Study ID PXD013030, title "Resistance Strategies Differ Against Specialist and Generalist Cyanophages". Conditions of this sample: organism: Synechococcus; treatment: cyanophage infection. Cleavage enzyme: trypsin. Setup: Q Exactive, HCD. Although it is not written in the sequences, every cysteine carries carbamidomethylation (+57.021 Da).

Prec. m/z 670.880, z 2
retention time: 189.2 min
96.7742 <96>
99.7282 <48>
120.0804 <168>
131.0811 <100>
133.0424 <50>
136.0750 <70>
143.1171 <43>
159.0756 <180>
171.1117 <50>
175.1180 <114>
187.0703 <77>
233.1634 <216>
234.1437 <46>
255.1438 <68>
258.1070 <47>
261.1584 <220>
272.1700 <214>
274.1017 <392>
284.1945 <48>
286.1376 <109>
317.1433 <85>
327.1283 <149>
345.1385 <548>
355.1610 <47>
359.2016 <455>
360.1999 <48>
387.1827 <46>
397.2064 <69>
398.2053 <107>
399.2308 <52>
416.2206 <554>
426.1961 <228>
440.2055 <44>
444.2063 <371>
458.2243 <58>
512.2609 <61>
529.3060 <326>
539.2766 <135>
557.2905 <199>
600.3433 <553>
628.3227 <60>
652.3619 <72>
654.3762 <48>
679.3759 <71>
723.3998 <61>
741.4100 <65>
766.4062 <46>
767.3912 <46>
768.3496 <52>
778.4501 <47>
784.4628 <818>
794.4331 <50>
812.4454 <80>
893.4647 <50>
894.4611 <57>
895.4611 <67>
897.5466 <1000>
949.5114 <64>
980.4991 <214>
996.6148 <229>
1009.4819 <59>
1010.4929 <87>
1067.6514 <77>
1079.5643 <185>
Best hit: SADAVLLAAIGSPR
How sure: 0.99
Other candidates: none close
Elemental formula: C58H101N17O19; Theoretical neutral mass: 1339.7460 Da; Explained intensity: 74%; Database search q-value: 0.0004; Order not shown by the fragments: S1-A2, L7-A8
Matched peaks: y(9) = 897.5466, y(8) = 784.4628, y(4) = 416.2206, y(6) = 600.3433, b(4) = 345.1385, y(3) = 359.2016, b(3) = 274.1017, b(5) = 444.2063, y(5) = 529.3060, y(10) = 996.6148, b(5)-H2O = 426.1961, y(2) = 272.1700, b(6) = 557.2905, b(2) = 159.0756, b(4)-H2O = 327.1283, b(6)-H2O = 539.2766, y(1) = 175.1180, int. DAV = 286.1376, a(2) = 131.0811, a(4) = 317.1433, b(9) = 812.4454, int. AD = 187.0703, y(11) = 1067.6514, b(7)-H2O = 652.3619, y(2)-NH3 = 255.1438, b(8) = 741.4100, b(8)-H2O = 723.3998, int. AV = 171.1117, b(9)-H2O = 794.4331, int. AVL = 284.1945, int. ADA = 258.1070, int. AV-CO = 143.1171